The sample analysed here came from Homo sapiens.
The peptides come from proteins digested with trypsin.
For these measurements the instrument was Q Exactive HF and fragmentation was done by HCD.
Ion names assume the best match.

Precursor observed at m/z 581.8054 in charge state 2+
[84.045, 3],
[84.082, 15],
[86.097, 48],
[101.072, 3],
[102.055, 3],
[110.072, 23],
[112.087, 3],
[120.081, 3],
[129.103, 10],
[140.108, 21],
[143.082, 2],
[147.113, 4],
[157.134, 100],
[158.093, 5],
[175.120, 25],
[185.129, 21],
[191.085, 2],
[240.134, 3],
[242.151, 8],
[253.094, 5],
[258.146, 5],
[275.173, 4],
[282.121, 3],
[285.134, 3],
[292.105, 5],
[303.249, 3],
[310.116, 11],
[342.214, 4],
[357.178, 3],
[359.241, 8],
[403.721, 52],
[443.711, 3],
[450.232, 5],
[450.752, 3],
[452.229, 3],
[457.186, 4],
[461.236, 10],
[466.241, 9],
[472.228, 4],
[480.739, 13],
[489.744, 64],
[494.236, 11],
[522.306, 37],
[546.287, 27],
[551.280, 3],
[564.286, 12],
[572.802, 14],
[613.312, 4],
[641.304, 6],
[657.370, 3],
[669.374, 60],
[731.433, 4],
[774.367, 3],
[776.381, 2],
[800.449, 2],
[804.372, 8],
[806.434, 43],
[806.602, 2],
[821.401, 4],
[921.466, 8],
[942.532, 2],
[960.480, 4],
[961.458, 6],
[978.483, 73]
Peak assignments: 86.097 imm(L/I) | 110.072 imm(H) | 112.087 imm(R-NH3) | 120.081 imm(F) | 157.134 a2 | 158.093 y1-NH3 | 175.120 y1 | 185.129 b2 | 242.151 b3 | 253.094 internal DH | 285.134 internal HF | 310.116 internal GDH | 342.214 y2-NH3 | 357.178 b4 | 359.241 y2 | 403.721 y5++ | 452.229 y6-H2O++ | 457.186 internal GDHF | 461.236 y6++ | 466.241 a5 | 480.739 y7-H2O++ | 489.744 y7++ | 494.236 b5 | 522.306 y3 | 546.287 y8++ | 572.802 p-H2O++ | 613.312 a6 | 641.304 b6 | 669.374 y4 | 804.372 b7 | 806.434 y5 | 921.466 y6 | 960.480 y7-H2O | 961.458 y7-NH3 | 978.483 y7
Assignment: AIGDHFYK(+56.03)R 0.90
Calculated monoisotopic mass: 1161.5931 Da | Matched intensity: 84% | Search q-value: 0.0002 | From protein: Protein phosphatase 1G (PPM1G, O15355) | Species: Homo sapiens | Precursor neutral mass: 1161.596 Da